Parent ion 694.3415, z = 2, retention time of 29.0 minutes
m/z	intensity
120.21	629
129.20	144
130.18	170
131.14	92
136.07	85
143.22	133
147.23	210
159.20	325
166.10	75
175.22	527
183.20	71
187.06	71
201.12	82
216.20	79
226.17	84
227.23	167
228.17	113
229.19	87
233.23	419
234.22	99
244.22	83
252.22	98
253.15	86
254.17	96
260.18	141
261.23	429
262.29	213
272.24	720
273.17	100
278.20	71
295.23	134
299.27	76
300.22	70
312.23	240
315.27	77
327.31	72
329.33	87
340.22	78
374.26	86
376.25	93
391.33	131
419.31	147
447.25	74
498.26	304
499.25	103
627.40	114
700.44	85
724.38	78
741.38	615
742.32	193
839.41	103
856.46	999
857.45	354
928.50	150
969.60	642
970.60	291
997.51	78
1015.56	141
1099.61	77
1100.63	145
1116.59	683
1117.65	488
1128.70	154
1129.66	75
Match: TGIFIDNEWHR
Match confidence: 0.99
Modifications: none
Precursor mass error: +0.3 ppm
Matched intensity: 60%
Protein match: Aldehyde dehydrogenase, mitochondrial (550687, A0A7M7R7A7)
Protein positions: 31-41
Species: Apis mellifera
Observed mass: 1386.668 Da
Cleavage: one end was not made by the enzyme
Order not fixed by the main ion series: T1-I3
Labelled peaks: immonium F 120.21, y1 175.22, a3 244.22, b3-H2O 254.17, b3 272.24, y2-NH3 295.23, y2 312.23, a4 391.33, b4 419.31, y3 498.26, y3 iso1 499.25, y4 627.40, y5-NH3 724.38, y5 741.38, y5 iso1 742.32, y6-NH3 839.41, y6 856.46, y6 iso1 857.45, y7 969.60, y7 iso1 970.60, y8-NH3 1099.61, y8 1116.59, y8 iso1 1117.65

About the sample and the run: Material from Apis mellifera was analysed. Sample conditions: material: hemocytes; extract: cell-surface tryptic shaving peptides. Protein cleavage by trypsin. Measured on Orbitrap Exploris 240 (HCD). MS2 resolution: low (0.5 m/z tolerance).